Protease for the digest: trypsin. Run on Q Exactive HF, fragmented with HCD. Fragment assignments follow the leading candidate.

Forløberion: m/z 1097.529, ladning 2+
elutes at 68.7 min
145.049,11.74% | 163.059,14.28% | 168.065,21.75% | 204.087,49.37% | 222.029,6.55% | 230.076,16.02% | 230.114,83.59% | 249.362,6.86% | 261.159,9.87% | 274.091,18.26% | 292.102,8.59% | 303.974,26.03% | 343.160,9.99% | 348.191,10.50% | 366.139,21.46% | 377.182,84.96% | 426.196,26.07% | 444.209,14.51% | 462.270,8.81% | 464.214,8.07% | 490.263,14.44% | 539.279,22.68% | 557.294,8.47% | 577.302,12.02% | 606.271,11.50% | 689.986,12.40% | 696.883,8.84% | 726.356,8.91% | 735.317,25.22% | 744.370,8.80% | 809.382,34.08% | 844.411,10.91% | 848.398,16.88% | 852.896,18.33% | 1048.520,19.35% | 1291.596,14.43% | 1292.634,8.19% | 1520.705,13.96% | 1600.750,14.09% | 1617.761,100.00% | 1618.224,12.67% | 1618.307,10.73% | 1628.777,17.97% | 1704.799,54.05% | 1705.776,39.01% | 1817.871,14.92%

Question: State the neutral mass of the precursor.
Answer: M = (m/z − 1.00728) × 2 = 2193.043 Da.

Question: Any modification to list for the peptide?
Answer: No, nothing to report.

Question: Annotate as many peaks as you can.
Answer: 606.271 = y5 | 735.317 = y6 | 848.398 = y7 | 1048.520 = y9 | 1291.596 = y11 | 1520.705 = y13 | 1617.761 = y14 | 809.382 = y14++ | 1704.799 = y15 | 852.896 = y15++ | 1817.871 = y16 | 230.114 = b2 | 377.182 = b3 | 490.263 = b4 | 577.302 = b5 | 1600.750 = y14-NH3 | 462.270 = a4 | 261.159 = internal-FL | 348.191 = internal-FLS | 444.209 = internal-NESL

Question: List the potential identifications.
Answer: TQFLSPTQNESLLEENSEK
Est. probability: 0.99

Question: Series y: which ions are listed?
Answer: y5, y6, y7, y9, y11, y13, y14, y15 and y16.